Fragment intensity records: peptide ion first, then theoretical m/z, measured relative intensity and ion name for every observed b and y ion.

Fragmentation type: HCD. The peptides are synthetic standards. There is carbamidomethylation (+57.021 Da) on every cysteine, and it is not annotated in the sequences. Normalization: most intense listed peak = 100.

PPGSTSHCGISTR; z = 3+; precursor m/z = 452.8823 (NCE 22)
195.113 1 b2
332.656 16 b7^2
347.171 13 y6^2
363.199 8 y3
412.671 18 b8^2
415.701 4 y7^2
441.182 6 b9^2
476.283 3 y4
497.724 4 b10^2
527.246 5 b6
533.304 23 y5
541.240 1 b11^2
553.256 3 y10^2
581.767 15 y11^2
630.294 100 y12^2
664.305 9 b7
693.335 20 y6

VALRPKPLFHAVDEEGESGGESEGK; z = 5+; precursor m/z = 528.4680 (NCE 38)
147.113 34 y1
171.113 25 b2
204.134 100 y2
333.177 17 y3
375.667 7 y8^2
387.241 10 b10^3
410.921 6 b11^3
420.209 79 y4
440.298 14 b4
482.286 52 b13^3
525.300 21 b14^3
549.251 26 y5
580.359 49 b10^2
606.273 65 y6
615.877 67 b11^2
663.294 75 y7
665.411 46 b12^2
722.925 81 b13^2
750.326 41 y8
787.446 63 b14^2
851.967 12 b15^2
880.478 19 b16^2
1022.651 7 b9

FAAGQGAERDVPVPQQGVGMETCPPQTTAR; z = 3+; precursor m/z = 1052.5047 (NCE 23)
175.119 2 y1
219.113 3 b2
246.156 2 y2
290.150 2 b3
347.171 1 b4
347.204 3 y3
385.711 15 y7^2
448.251 3 y4
465.727 2 y8^2
475.230 2 b5
502.233 1 b10^2
516.251 1 y9^2
532.251 1 b6
551.767 3 b11^2
576.310 1 y5
600.294 5 b12^2
646.292 1 y11^2
649.828 4 b13^2
673.363 5 y6
674.803 1 y12^2
724.337 1 y13^2
732.331 1 b8
752.848 3 y14^2
762.384 2 b15^2
770.416 49 y7
816.877 5 y15^2
826.413 5 b16^2
854.924 7 b17^2
888.432 1 b9
904.458 8 b18^2
929.433 100 y17^2
930.446 52 y8
932.969 4 b19^2
978.967 1 y18^2
998.489 3 b20^2
1003.459 5 b10
1027.493 18 y19^2
1031.494 17 y9
1063.010 2 b21^2
1077.028 1 y20^2
1102.528 35 b11
1113.534 2 b22^2
1160.536 14 y10
1193.549 5 b23^2
1199.580 1 b12
1212.592 1 y22^2
1277.113 1 y23^2
1290.602 1 b25^2
1291.577 6 y11
1298.649 89 b13
1312.631 1 y24^2
1341.142 5 y25^2
1348.598 27 y12
1405.155 1 b27^2
1405.171 1 y26^2
1433.682 1 y27^2
1447.667 3 y13
1455.679 1 b28^2
1469.201 1 y28^2
1504.688 10 y14
1504.719 10 y29^2
1523.760 4 b15
1632.747 2 y15
1651.819 2 b16
1708.840 1 b17
1760.805 1 y16
1807.909 1 b18
1857.858 4 y17

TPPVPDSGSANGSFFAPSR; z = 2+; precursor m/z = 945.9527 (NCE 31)
175.119 16 y1
199.108 61 b2
296.160 48 b3
359.204 19 y3
395.229 36 b4
430.241 10 y4
577.309 7 y5
724.378 3 y6
748.842 26 y15^2
811.410 3 y7
846.902 4 y17^2
868.431 9 y8
895.429 56 y18^2
982.474 8 y9
1053.511 6 y10
1140.543 3 y11
1197.565 6 y12
1284.597 32 y13
1399.624 5 y14
1496.676 100 y15
1595.745 6 y16
1692.798 25 y17

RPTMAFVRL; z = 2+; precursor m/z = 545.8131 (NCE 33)
132.102 42 y1
254.161 5 b2
467.763 16 y8^2
480.266 74 b8^2
486.249 6 b4
557.286 30 b5
605.377 8 y5
704.355 65 b6
736.417 15 y6
803.423 44 b7
837.465 16 y7
934.518 100 y8